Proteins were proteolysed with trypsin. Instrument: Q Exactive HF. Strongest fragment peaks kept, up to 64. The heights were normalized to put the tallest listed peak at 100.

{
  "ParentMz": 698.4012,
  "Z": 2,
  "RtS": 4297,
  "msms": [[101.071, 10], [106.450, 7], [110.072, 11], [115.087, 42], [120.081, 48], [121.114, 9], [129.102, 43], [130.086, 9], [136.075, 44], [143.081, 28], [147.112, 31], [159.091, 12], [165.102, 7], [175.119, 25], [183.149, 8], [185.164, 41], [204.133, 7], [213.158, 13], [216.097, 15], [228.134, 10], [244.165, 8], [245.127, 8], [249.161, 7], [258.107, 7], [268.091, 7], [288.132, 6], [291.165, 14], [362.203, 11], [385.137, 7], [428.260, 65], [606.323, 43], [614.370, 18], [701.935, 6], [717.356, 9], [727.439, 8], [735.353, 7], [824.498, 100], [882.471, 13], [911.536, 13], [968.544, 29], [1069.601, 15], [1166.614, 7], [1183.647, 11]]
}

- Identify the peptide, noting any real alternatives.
  VLNTGSPISVPVGR
Certainty: 99%

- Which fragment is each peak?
  175.12	y(1)+
185.16	a(2)+
213.16	b(2)+
216.10	internal NT
228.13	internal LN
428.26	y(4)+
614.37	y(6)+
727.44	y(7)+
824.50	y(8)+
911.54	y(9)+
968.54	b(10)+
1069.60	y(11)+
1166.61	y(12)-NH3+
1183.65	y(12)+

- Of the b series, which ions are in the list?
  b2 and b10.